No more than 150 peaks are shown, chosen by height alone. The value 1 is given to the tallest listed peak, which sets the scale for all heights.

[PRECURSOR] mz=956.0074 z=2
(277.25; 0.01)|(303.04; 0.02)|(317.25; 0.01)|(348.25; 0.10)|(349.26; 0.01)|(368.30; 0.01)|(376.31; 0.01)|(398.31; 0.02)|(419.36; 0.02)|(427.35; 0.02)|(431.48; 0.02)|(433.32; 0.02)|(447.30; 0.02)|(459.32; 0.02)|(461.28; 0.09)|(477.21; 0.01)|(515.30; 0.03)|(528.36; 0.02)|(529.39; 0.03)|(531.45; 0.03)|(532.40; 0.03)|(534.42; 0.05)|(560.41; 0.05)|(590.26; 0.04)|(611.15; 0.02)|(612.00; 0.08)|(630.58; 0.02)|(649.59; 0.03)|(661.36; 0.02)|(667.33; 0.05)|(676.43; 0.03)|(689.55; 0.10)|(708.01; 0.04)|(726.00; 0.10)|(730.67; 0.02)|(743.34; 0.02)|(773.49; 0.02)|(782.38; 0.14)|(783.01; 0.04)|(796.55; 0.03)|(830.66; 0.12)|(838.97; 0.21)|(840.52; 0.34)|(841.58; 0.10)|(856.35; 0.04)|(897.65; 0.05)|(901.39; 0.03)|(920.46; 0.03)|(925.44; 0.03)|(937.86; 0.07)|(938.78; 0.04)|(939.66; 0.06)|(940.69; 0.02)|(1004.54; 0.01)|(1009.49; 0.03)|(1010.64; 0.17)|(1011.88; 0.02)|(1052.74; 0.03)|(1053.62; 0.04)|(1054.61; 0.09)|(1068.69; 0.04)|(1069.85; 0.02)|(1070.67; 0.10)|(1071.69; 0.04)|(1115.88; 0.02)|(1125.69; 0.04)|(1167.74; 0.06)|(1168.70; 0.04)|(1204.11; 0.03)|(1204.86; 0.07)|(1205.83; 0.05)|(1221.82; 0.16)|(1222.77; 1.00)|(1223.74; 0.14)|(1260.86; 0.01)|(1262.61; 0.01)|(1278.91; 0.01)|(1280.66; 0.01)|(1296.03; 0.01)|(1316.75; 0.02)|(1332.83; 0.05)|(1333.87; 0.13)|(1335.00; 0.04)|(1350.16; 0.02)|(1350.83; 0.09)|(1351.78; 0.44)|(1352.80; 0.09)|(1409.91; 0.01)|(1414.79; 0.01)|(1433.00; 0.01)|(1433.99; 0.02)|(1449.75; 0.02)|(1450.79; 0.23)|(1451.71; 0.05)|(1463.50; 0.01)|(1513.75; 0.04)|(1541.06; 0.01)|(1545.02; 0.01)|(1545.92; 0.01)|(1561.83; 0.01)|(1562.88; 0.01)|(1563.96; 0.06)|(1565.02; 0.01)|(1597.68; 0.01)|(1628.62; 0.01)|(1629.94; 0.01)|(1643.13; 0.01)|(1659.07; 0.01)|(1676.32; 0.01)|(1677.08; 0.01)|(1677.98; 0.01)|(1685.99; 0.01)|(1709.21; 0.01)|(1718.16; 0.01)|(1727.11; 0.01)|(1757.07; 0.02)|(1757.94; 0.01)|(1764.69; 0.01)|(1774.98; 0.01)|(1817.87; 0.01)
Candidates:
  AYLLVEPDLTFDK[+8.0142]NEK[+8.0142] (99%)
Molecular formula: C75[13C]12H135N15[15N]4O28
Theoretical neutral mass: 1910.0008 Da
Mass error: -0.3 ppm
Bond coverage: 11 of 15
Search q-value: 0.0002
Measured neutral mass: 1910.000 Da
Peak annotations:
b3: 348.25
y3: 398.31
b4: 461.28
y4: 534.42
b5: 560.41
y10^2: 612.00
y11^2: 676.43
b6: 689.55
y12^2: 726.00
y13^2: 782.38
y6: 796.55
y14^2: 838.97
y7: 897.65
y8: 1010.64
y9: 1125.69
y10: 1222.77
y10+i: 1223.74
y11: 1351.78
y11+i: 1352.80
y12: 1450.79
y12+i: 1451.71
b13: 1513.75
y13: 1563.96
y13+i: 1565.02

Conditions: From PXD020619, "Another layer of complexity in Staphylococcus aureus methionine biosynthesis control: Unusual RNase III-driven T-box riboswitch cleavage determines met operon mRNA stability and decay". The sample was obtained from Staphylococcus aureus subsp. aureus str. Newman. Sample conditions: strain: Newman; material: cells; medium: chemically defined medium without methionine; treatment: methionine addition after methionine deprivation; dose: 10 mM methionine. enzyme=trypsin. Fragments were measured at unit resolution, so match them within 0.5 m/z.